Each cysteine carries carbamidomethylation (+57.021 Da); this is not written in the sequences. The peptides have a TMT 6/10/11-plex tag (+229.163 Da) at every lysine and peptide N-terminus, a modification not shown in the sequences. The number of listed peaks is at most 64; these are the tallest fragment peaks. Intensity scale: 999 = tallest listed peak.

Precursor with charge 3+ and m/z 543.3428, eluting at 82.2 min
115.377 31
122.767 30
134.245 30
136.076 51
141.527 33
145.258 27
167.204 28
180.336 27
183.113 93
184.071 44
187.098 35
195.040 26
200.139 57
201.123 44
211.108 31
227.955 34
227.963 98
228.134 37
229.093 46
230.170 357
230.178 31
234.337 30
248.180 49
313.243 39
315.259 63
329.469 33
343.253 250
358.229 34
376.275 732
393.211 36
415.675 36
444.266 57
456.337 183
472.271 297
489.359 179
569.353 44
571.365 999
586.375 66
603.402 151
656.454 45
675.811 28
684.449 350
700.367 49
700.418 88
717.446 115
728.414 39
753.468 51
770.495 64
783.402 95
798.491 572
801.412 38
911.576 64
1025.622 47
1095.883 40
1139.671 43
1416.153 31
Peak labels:
- y1, 376.275
- y2, 489.359
- y3, 603.402
- y4, 717.446
- b1, 343.253
- b2, 456.337
- b3, 571.365
- b4, 684.449
- b5, 798.491
- b6, 911.576
- b7, 1025.622
- b8, 1139.671
- y3-NH3, 586.375
- y4-NH3, 700.418
- a1, 315.259
- a4, 656.454
- a5, 770.495
- internal-LN-CO, 200.139
- internal-LN, 228.134
- internal-NN, 229.093
- whole tag, 230.170
ID: LIDLNLNNIK
Confidence in the match: secure, 99%
Mods: only the fixed ones
Theoretical neutral mass: 1627.0074 Da
Error: -0.5 ppm
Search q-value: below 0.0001
Observed mass: 1627.007 Da

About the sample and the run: Origin (species): Drosophila melanogaster. Sample conditions: material: embryos; time: 18-24 h after egg laying; extract: anti-HA immunoprecipitation; mixed conditions: BRWD3-HA IP and Oregon-R control IP, 3 replicates each. The peptides come from proteins digested with trypsin. The spectra come from Orbitrap Fusion, and fragmentation was by HCD.